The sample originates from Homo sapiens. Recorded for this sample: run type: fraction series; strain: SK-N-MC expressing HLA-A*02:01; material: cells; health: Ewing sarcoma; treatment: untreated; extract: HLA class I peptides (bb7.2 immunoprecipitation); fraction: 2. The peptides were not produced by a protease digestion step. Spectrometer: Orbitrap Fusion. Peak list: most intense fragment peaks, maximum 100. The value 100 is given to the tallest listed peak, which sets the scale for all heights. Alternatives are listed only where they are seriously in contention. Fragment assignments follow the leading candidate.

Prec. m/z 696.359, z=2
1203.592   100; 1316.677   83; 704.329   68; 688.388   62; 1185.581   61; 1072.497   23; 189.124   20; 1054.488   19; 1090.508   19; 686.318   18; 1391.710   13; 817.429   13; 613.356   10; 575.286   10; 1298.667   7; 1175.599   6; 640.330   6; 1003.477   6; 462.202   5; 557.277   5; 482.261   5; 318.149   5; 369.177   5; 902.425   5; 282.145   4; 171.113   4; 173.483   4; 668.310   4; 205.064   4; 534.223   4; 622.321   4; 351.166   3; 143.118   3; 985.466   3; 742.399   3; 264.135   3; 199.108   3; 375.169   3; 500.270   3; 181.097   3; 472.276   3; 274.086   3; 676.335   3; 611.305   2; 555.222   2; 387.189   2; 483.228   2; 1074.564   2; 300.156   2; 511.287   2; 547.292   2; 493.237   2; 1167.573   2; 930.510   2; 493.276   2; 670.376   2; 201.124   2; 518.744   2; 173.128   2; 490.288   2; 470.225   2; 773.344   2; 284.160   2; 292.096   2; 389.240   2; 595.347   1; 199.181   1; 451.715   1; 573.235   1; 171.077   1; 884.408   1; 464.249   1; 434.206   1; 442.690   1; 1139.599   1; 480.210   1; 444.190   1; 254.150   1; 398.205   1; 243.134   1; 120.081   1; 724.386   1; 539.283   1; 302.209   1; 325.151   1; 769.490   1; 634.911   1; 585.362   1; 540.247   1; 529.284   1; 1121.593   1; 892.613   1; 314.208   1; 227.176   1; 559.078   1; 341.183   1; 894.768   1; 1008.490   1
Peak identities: 189.124 = y2, 302.209 = y3, 389.240 = y4, 490.288 = y5, 688.388 = y7, 817.429 = y8, 930.510 = y9, 1074.564 = y11, 171.113 = b2, 318.149 = b3, 375.169 = b4, 462.202 = b5, 575.286 = b6, 704.329 = b7, 902.425 = b9, 1003.477 = b10, 1090.508 = b11, 1203.592 = b12, 1316.677 = b13, 472.276 = y5-H2O, 670.376 = y7-H2O, 254.150 = b3-CH4SO, 398.205 = b5-CH4SO, 444.190 = b5-H2O, 511.287 = b6-CH4SO, 557.277 = b6-H2O, 640.330 = b7-CH4SO, 686.318 = b7-H2O, 985.466 = b10-H2O, 1072.497 = b11-H2O, 1139.599 = b12-CH4SO, 1185.581 = b12-H2O, 1298.667 = b13-H2O, 143.118 = a2, 434.206 = a5, 547.292 = a6, 676.335 = a7, 1175.599 = a12, 1391.710 = parent, 173.128 = internal-SL-CO, 181.097 = internal-PT-H2O, 199.108 = internal-PT, 199.181 = internal-LL-CO, 201.124 = internal-SL, 205.064 = internal-M[Oxidation]G, 227.176 = internal-LL, 243.134 = internal-LE, 274.086 = internal-M[Oxidation]GS-H2O, 282.145 = internal-PTT-H2O, 292.096 = internal-M[Oxidation]GS, 300.156 = internal-PTT, 314.208 = internal-SLL, 387.189 = internal-GSLE, 500.270 = internal-PTTSL, 613.356 = internal-PTTSLL
Peptide: GLM[Oxidation]GSLEPTTSLLG
Match confidence: near certain, 99%
Formula: C59H102N14O22S
Calculated monoisotopic mass: 1390.7014 Da
Bonds covered: 11 of 13
Protein: Eukaryotic translation initiation factor 4E transporter (EIF4ENIF1, Q9NRA8)
Location: 546-559
Protein's organism: Homo sapiens
Measured neutral mass: 1390.703 Da
Order not fixed by the main ion series: G1-L2, P8-T9